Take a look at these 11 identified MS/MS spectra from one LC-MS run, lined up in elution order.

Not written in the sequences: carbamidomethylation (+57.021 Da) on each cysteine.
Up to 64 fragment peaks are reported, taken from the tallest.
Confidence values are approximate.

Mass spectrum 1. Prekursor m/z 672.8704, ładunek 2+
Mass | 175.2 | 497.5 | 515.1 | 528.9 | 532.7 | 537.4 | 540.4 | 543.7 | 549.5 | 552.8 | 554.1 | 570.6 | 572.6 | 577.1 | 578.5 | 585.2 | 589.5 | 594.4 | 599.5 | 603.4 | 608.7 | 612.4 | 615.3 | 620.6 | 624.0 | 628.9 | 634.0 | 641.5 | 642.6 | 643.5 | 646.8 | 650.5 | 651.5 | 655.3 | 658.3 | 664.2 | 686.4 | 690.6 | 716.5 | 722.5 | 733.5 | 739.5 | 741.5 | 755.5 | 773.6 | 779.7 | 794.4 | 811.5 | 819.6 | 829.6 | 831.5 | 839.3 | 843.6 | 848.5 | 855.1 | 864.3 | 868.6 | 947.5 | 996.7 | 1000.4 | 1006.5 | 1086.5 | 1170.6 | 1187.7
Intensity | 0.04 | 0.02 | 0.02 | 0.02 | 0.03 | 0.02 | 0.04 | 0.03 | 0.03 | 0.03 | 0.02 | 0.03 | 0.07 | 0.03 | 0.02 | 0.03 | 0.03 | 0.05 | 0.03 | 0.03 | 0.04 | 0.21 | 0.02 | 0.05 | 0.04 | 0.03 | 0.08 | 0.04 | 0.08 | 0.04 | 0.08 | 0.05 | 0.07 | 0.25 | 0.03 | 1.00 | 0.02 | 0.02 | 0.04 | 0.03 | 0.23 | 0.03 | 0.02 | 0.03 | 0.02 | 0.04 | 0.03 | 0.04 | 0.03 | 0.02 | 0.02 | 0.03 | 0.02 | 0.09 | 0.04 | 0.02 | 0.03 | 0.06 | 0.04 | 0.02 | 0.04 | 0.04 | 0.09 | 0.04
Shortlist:
1. QIRVDQAGKSSR, probability 99%
Formula: C54H97N21O19
Calculated monoisotopic mass: 1343.7270 Da
Matched peaks: 175.2 [y1], 497.5 [b4], 594.4 [b5-18], 612.4 [b5], 664.2 [prec-18^2], 716.5 [y7-17], 722.5 [b6-18], 733.5 [y7], 794.4 [b7-17], 811.5 [b7], 831.5 [y8-17], 848.5 [y8], 868.6 [b8], 947.5 [y9], 996.7 [b9], 1170.6 [b11]

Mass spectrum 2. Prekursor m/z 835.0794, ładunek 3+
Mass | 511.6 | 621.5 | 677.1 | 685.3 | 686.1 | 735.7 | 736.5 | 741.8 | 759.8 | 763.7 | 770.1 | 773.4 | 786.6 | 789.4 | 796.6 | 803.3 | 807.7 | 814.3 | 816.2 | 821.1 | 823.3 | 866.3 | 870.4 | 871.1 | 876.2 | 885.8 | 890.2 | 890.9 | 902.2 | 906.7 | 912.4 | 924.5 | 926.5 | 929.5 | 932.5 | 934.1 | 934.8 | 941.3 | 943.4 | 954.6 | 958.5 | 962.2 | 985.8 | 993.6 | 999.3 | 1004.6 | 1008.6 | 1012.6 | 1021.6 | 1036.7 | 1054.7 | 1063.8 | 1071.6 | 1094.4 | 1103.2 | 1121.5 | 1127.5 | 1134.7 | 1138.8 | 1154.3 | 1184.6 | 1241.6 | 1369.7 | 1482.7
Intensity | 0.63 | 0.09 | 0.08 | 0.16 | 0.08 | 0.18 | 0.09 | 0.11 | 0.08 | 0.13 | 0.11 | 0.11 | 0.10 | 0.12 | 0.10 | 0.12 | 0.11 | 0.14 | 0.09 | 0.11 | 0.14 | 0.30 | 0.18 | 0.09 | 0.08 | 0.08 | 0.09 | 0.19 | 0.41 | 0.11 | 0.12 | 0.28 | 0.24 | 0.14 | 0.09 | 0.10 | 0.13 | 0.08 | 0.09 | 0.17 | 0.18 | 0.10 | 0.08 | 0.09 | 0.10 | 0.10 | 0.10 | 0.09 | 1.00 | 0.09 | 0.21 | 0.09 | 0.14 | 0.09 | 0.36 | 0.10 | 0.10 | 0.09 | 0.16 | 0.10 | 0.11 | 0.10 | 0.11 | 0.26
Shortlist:
1. KVAPPNNDSFGNQLPPMHQQQR, probability 90%
Formula: C107H167N35O33S
Calculated monoisotopic mass: 2502.2186 Da
Matched peaks: 511.6 [y8^2], 621.5 [b12^2], 685.3 [b13^2], 741.8 [b14^2], 924.5 [y7], 1021.6 [y8], 1054.7 [y18^2], 1103.2 [y19^2], 1127.5 [b11], 1134.7 [y9], 1138.8 [y20^2], 1241.6 [b12], 1369.7 [b13], 1482.7 [b14]

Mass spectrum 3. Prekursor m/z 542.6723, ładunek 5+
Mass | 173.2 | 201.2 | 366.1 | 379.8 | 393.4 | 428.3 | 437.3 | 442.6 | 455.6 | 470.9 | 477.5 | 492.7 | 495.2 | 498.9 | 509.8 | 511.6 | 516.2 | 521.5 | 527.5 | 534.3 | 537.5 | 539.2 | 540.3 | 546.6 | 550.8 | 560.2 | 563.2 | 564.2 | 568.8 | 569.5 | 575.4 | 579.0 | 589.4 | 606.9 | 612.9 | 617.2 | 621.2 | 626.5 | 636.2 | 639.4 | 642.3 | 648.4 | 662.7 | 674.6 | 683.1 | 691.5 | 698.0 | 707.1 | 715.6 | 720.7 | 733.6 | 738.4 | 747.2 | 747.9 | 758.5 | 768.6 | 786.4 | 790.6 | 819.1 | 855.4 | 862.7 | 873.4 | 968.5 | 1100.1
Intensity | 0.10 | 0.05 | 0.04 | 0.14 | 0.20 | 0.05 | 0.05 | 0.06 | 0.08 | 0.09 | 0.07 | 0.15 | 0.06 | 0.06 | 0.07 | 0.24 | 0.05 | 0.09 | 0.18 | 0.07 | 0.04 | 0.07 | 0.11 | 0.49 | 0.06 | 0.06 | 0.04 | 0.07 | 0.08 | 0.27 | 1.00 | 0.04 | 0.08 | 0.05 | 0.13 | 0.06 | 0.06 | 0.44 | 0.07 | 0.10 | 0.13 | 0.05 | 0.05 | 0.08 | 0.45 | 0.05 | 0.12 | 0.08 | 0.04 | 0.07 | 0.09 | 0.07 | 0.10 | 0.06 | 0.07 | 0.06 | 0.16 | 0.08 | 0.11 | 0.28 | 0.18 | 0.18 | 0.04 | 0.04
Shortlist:
1. DLHESGFSLSGSQIDDHVPKRASAR, probability 99%
Formula: C114H181N37O40
Calculated monoisotopic mass: 2708.3267 Da
Matched peaks: 201.2 [a2], 366.1 [b3], 393.4 [y7^2], 437.3 [b8^2], 455.6 [y12^3], 495.2 [b4], 511.6 [y9^2], 527.5 [y14^3], 537.5 [b10^2], 546.6 [y15^3], 560.2 [y5], 568.8 [y10^2], 575.4 [y16^3], 621.2 [b6-18], 626.5 [y11^2], 639.4 [b6], 642.3 [y18^3 or b18^3], 683.1 [y12^2], 747.2 [y13^2], 786.4 [b7], 790.6 [y14^2], 819.1 [y15^2], 855.4 [b8-18], 862.7 [y16^2], 873.4 [b8], 968.5 [b9-18]

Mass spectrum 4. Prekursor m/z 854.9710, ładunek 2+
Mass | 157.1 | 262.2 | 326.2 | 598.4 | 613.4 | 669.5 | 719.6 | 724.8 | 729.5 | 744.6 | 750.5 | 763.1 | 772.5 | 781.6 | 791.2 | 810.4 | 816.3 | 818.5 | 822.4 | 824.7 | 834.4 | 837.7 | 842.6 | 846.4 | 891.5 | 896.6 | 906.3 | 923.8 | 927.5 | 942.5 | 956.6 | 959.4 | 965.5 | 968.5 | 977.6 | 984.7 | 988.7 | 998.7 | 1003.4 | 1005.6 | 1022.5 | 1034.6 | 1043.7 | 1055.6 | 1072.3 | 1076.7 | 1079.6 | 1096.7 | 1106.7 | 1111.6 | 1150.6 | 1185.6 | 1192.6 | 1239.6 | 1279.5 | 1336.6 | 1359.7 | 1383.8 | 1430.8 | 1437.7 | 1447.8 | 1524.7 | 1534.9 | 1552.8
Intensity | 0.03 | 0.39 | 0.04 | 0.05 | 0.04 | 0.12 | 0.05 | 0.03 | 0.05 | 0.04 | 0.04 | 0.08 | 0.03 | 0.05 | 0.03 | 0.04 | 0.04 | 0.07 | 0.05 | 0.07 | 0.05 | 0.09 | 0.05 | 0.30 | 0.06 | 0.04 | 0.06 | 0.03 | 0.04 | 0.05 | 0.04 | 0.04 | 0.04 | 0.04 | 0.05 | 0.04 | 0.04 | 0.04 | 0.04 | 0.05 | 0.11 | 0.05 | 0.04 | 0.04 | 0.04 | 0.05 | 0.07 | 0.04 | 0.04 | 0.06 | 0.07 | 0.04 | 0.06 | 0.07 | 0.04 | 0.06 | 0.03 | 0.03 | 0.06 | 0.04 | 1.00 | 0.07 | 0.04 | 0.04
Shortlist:
1. [Acetyl]-SIEKIHAREILDSR, probability 99%
Formula: C73H125N23O24
Calculated monoisotopic mass: 1707.9268 Da
Matched peaks: 157.1 [y1-18], 262.2 [y2], 613.4 [b5], 669.5 [y11^2], 750.5 [b6], 846.4 [prec-18^2], 942.5 [y8-17], 977.6 [b8], 1079.6 [y9-17], 1096.7 [y9], 1106.7 [b9], 1192.6 [y10-17], 1430.8 [b12-17], 1447.8 [b12], 1534.9 [b13]

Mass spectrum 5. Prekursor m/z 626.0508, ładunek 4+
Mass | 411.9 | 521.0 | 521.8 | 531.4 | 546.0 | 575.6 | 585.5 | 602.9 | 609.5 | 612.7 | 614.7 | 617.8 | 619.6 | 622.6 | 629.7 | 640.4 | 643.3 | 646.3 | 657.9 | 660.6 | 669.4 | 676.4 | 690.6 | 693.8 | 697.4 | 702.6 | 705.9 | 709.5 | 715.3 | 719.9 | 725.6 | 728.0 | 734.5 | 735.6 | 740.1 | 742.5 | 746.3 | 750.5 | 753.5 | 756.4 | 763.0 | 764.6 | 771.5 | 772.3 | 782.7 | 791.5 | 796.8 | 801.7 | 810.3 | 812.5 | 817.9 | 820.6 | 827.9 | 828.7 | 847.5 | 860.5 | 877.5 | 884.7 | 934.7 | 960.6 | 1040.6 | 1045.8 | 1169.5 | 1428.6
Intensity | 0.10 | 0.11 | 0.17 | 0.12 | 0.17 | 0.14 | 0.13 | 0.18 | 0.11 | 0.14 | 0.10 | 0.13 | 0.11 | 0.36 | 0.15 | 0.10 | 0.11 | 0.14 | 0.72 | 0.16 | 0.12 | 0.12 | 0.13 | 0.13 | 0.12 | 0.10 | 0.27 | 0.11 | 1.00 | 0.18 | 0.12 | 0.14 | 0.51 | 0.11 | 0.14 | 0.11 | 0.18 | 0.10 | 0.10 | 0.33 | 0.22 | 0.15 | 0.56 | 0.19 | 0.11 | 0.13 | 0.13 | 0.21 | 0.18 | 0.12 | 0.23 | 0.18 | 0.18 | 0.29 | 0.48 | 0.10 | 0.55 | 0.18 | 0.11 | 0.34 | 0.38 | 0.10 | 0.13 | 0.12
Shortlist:
1. SMQCKVILLDGSEYGCEVEKR, probability 99%
Formula: C104H173N29O36S3
Calculated monoisotopic mass: 2500.1760 Da
Matched peaks: 521.0 [y8^2], 531.4 [y4], 585.5 [y9^2], 734.5 [b6], 735.6 [b6 iso1], 771.5 [y13^2], 820.6 [y6], 827.9 [y14^2], 847.5 [b7], 860.5 [y7-17], 877.5 [y7], 884.7 [y15^2], 960.6 [b8], 1040.6 [y8], 1169.5 [y9], 1428.6 [y12]

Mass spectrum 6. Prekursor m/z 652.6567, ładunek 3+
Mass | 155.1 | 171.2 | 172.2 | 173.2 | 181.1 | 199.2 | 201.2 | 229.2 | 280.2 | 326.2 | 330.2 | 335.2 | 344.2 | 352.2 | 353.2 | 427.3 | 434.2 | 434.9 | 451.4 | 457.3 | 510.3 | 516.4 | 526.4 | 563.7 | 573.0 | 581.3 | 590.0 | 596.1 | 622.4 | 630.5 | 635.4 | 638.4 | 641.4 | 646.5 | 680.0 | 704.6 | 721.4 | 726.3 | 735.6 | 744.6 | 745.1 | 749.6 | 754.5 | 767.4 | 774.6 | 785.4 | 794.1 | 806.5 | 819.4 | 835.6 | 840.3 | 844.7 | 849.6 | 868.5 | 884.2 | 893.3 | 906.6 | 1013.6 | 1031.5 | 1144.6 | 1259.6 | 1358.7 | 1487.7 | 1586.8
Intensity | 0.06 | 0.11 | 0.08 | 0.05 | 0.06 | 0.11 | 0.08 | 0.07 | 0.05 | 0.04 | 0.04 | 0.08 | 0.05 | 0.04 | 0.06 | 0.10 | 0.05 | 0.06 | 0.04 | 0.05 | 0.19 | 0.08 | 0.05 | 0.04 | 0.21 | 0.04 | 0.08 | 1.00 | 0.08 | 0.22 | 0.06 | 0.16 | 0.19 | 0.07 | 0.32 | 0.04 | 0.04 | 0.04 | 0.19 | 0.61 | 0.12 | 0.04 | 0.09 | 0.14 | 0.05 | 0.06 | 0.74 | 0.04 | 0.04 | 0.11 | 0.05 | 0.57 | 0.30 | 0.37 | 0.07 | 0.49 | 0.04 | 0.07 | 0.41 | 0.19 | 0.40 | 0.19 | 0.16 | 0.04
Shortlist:
1. GNPTVEVDLYTEKGMFR, probability 99%
Formula: C86H134N22O28S
Calculated monoisotopic mass: 1954.9459 Da
Matched peaks: 155.1 [b2-17], 352.2 [b4-18], 353.2 [b4-17], 434.9 [y7^2], 451.4 [b5-18], 510.3 [y4], 516.4 [y8^2], 573.0 [y9^2], 581.3 [b6-17], 590.0 [y15-18^3 or y15-17^3], 630.5 [y10^2], 638.4 [y5], 680.0 [y11^2], 735.6 [y12-18^2], 744.6 [y12^2], 767.4 [y6], 794.1 [y13^2], 835.6 [y14-18^2], 844.7 [y14^2], 868.5 [y7], 893.3 [y15^2], 1013.6 [y8-18], 1031.5 [y8], 1144.6 [y9], 1259.6 [y10], 1358.7 [y11], 1487.7 [y12], 1586.8 [y13]

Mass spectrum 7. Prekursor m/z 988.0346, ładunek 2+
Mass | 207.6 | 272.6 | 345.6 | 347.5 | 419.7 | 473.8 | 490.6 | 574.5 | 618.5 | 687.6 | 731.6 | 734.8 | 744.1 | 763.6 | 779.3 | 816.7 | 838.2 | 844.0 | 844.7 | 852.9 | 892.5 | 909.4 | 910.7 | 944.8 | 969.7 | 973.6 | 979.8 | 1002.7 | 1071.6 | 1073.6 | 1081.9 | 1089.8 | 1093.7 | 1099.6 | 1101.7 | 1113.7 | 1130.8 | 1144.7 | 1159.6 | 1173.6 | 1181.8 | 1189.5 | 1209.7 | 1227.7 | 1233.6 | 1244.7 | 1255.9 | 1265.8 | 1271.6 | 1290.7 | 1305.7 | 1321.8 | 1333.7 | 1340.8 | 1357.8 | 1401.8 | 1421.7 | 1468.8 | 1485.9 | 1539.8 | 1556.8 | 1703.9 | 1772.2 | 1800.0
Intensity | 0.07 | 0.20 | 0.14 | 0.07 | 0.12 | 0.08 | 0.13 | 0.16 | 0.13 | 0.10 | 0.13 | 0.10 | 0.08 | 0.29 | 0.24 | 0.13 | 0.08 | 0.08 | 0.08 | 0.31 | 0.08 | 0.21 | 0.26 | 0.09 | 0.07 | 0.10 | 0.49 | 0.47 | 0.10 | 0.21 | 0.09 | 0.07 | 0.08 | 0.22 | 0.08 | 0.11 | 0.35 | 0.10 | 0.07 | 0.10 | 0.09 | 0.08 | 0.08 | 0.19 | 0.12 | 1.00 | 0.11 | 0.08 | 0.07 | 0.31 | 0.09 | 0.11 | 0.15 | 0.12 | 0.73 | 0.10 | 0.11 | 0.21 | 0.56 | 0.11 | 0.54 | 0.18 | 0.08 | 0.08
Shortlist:
1. SALFAQLNQGEEITKGLR, probability 99%
Formula: C86H143N25O28
Calculated monoisotopic mass: 1974.0534 Da
Matched peaks: 345.6 [y3], 490.6 [b5], 574.5 [y5], 618.5 [b6], 687.6 [y6], 731.6 [b7], 779.3 [y14^2], 816.7 [y7], 844.7 [b16^2], 852.9 [y15^2], 909.4 [y16^2], 944.8 [y17^2], 973.6 [b9], 1002.7 [y9], 1113.7 [y10-17], 1130.8 [y10], 1159.6 [b11], 1227.7 [y11-17], 1244.7 [y11], 1271.6 [b12-17], 1340.8 [y12-17], 1357.8 [y12], 1401.8 [b13], 1485.9 [y13], 1556.8 [y14], 1703.9 [y15], 1800.0 [y16-17]

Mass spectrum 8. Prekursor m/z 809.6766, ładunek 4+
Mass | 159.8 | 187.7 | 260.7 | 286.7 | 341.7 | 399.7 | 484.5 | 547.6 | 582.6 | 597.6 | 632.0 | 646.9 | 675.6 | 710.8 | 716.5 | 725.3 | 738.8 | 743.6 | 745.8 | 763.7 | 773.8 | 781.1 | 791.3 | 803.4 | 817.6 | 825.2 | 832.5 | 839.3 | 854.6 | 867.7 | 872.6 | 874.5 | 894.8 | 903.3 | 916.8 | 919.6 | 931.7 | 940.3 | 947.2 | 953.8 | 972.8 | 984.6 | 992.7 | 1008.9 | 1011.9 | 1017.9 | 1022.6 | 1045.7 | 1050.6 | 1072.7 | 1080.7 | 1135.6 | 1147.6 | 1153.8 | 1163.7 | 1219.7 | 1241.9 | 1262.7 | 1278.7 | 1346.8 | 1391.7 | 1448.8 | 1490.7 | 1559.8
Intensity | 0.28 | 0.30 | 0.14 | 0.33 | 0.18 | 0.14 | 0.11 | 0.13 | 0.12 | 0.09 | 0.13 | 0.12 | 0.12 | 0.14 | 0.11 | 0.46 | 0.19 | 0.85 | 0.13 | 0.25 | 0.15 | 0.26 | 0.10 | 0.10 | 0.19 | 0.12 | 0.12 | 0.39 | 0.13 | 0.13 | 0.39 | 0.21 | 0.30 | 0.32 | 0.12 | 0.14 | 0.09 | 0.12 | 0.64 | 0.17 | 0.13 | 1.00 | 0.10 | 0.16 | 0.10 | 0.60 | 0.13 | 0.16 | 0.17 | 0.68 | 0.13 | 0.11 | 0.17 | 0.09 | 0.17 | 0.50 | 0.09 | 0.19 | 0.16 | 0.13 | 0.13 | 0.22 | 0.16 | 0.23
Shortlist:
1. SVVLMSHLGRPDGVPMPDKFSLEPVSAELK, probability 99%
Formula: C144H235N37O43S2
Calculated monoisotopic mass: 3234.6781 Da
Matched peaks: 547.6 [y5], 646.9 [b12^2], 675.6 [b13^2], 725.3 [b14^2], 743.6 [y7], 773.8 [b15^2], 839.3 [b16^2], 867.7 [b8], 872.6 [y8], 894.8 [y16^2], 903.3 [y25^3], 972.8 [y18^2], 984.6 [y27^3], 1050.6 [y29^3], 1072.7 [y10], 1080.7 [b10], 1219.7 [y11], 1241.9 [y23^2], 1448.8 [b14], 1559.8 [y14]

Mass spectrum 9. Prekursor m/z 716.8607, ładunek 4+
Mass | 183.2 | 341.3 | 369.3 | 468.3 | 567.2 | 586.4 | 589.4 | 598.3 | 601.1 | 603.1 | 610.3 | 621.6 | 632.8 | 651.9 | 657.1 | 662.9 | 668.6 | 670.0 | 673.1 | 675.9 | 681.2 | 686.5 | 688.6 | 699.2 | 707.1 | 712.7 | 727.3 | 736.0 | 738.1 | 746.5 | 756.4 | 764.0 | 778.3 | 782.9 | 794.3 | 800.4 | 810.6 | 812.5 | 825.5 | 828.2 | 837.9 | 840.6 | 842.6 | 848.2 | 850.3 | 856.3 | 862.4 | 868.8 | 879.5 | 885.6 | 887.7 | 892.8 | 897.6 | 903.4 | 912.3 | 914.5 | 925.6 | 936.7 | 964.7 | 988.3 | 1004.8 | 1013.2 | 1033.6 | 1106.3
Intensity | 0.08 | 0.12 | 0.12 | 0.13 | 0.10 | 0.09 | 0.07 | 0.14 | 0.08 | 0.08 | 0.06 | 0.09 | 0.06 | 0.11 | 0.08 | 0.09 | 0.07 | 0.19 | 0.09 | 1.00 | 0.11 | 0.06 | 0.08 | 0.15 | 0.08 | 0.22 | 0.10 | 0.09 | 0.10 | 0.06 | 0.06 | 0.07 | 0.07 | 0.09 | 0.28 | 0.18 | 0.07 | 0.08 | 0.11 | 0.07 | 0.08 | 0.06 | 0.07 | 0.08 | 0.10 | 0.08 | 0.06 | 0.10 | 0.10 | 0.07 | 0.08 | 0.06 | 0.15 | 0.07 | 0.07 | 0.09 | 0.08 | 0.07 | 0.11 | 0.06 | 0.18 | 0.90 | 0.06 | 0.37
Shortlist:
1. TGPIVWGEPGTNGQHAFYQLIHQGTR, probability 90%
Formula: C129H190N38O37
Calculated monoisotopic mass: 2863.4154 Da
Matched peaks: 341.3 [a4], 369.3 [b4], 468.3 [b5], 598.3 [y5], 675.9 [y18^3], 712.7 [prec-18^4], 736.0 [y12^2], 738.1 [y20^3], 812.5 [a8], 840.6 [b8], 885.6 [y15^2], 964.7 [y17^2], 1013.2 [y18^2], 1106.3 [y20^2]

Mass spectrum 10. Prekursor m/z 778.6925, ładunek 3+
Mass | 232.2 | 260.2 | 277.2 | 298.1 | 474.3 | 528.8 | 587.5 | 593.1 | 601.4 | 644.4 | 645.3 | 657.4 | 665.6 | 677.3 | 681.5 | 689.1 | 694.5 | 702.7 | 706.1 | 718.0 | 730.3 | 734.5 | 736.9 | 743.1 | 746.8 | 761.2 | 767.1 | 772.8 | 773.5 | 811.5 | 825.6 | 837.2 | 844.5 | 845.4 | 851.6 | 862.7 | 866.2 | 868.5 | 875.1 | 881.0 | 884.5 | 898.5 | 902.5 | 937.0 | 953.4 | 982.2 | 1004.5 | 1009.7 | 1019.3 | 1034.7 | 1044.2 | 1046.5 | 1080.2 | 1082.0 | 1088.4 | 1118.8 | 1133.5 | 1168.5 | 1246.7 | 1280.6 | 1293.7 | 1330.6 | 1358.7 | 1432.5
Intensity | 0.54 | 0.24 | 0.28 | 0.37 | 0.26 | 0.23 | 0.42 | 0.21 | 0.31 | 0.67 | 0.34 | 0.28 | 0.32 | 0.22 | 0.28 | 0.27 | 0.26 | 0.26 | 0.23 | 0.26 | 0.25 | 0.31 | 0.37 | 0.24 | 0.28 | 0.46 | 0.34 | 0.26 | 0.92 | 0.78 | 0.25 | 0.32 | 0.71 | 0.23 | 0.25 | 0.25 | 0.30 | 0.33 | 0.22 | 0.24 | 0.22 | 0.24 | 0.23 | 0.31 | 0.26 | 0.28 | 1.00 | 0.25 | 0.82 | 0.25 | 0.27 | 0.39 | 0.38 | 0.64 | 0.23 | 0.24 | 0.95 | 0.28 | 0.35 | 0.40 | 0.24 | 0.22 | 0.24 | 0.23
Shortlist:
1. CHAFEKEWLECAEGIGELR, probability 99%
Formula: C101H152N28O32S2
Calculated monoisotopic mass: 2333.0569 Da
Matched peaks: 298.1 [b2], 474.3 [y4], 587.5 [y5], 601.4 [b9^2], 644.4 [y6], 665.6 [b10^2], 736.9 [b11-18^2], 773.5 [y7], 844.5 [y8], 884.5 [b7-18], 902.5 [b7], 1004.5 [y9], 1019.3 [y17^2], 1088.4 [b8], 1133.5 [y10], 1246.7 [y11], 1330.6 [b10]

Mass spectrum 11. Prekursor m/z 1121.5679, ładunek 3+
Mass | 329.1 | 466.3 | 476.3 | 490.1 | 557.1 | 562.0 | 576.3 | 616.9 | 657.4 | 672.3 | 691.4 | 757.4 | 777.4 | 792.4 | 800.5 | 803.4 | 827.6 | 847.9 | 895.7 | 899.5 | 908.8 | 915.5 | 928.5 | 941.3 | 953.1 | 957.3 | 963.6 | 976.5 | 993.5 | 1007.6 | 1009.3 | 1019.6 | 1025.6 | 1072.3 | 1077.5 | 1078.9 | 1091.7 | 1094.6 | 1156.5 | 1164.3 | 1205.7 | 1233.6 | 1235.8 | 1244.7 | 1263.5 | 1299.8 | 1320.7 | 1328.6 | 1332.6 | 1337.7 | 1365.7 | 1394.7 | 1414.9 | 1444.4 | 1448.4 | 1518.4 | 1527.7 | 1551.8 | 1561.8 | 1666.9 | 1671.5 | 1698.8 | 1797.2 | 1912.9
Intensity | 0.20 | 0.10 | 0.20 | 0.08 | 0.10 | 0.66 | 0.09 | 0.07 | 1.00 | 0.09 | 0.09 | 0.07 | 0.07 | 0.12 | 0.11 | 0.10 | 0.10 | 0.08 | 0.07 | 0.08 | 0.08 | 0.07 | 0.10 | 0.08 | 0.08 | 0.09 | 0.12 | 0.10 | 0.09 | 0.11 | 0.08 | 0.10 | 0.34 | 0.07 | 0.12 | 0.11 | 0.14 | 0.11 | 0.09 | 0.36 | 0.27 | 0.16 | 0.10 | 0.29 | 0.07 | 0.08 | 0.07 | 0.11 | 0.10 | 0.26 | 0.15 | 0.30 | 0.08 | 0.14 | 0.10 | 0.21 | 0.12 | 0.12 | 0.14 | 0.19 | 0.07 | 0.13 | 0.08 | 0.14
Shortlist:
1. SIQFVDWCPTGFKVGINYQPPTAVPGGDLAK, probability 90%
Formula: C155H232N38O44S
Calculated monoisotopic mass: 3361.6805 Da
Matched peaks: 329.1 [b3], 476.3 [b4], 562.0 [y12^2], 657.4 [y7], 672.3 [b6-18], 827.6 [y9], 928.5 [y10], 1007.6 [y11-18], 1019.6 [b8-17], 1025.6 [y11], 1164.3 [y23^2], 1233.6 [y13-17], 1263.5 [a11], 1337.7 [y25^2], 1394.7 [y26^2], 1444.4 [y27^2], 1527.7 [y15], 1797.2 [y18]

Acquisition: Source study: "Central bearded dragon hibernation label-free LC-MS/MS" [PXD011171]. The sample derives from Pogona vitticeps. Peptides were produced with trypsin as the protease. Spectra were acquired on Orbitrap Fusion Lumos. Fragments were measured at unit resolution, so match them within 0.5 m/z.